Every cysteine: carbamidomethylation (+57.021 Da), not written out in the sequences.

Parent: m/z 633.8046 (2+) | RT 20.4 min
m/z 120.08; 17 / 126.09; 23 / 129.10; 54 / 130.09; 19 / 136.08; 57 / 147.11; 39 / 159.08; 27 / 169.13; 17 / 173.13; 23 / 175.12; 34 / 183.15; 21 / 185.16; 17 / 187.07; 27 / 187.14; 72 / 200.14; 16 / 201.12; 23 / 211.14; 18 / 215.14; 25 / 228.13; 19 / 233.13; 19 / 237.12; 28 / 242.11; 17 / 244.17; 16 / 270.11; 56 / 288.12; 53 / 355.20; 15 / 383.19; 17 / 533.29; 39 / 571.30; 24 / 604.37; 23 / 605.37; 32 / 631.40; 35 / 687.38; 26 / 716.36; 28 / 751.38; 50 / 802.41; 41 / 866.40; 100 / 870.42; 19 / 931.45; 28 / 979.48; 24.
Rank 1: DATIDGSTM[+15.9949]IAR [90%]
PTMs: oxidation on M9
Elemental formula: C50H87N15O21S
Theoretical neutral mass: 1265.5922 Da
Share of listed intensity explained: 37%
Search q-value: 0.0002
Precursor neutral mass: 1265.595 Da
Labelled peaks:
y8	866.40
b3-H2O	270.11
b3	288.12
y7	751.38
y8-CH4SO	802.41
y1	175.12
a2	159.08
b2	187.07
y7-CH4SO	687.38
y9	979.48
b4-H2O	383.19

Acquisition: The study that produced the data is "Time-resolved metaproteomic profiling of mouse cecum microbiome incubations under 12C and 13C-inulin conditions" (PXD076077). Digestion of the proteins employed trypsin. Spectra were acquired by HCD fragmentation; the instrument was Orbitrap Fusion.